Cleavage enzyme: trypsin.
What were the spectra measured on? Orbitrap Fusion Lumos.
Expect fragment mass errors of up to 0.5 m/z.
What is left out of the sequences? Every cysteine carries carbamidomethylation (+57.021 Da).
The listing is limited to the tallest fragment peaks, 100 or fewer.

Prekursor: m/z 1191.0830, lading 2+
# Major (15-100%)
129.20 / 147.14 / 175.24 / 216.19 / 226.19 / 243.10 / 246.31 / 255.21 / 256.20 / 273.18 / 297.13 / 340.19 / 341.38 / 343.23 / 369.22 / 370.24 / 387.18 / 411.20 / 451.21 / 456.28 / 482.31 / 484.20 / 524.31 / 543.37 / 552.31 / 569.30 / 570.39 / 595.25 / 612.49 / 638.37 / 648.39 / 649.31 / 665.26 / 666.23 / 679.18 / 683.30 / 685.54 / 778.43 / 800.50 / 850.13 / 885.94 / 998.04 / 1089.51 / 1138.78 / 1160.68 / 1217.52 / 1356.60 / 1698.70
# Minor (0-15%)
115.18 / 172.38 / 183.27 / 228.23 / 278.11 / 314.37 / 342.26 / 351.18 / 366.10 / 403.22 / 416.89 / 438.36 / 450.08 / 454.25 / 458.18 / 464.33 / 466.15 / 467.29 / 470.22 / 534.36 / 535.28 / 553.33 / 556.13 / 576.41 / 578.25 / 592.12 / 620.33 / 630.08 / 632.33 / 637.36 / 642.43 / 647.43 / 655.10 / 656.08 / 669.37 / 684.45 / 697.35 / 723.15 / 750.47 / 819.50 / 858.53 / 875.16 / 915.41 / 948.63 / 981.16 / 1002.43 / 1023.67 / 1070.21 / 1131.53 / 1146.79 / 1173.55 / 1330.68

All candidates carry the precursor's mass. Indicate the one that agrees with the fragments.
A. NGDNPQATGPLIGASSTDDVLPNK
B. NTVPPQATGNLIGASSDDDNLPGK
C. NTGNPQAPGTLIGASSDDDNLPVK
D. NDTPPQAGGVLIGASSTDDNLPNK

C, peptide NTGNPQAPGTLIGASSDDDNLPVK.

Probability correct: 99%
Peak assignments:
- y1-H2O, 129.20
- y1, 147.14
- b2, 216.19
- y2-H2O, 228.23
- y2, 246.31
- b3-H2O, 255.21
- b3, 273.18
- y3, 343.23
- b4-H2O, 369.22
- b4, 387.18
- y4-H2O, 438.36
- y4, 456.28
- b5-H2O, 466.15
- b5-NH3, 467.29
- b5, 484.20
- y5-H2O, 552.31
- y5, 570.39
- b6-NH3, 595.25
- b7-H2O, 665.26
- b7-NH3 or y13^2+, 666.23
- b7, 683.30
- b7 iso1, 684.45
- y6, 685.54
- y7, 800.50
- y17^2+, 850.13
- y8, 915.41
- y20^2+, 998.04
- y9, 1002.43
- y10, 1089.51
- y11, 1160.68
- y12, 1217.52
- y13, 1330.68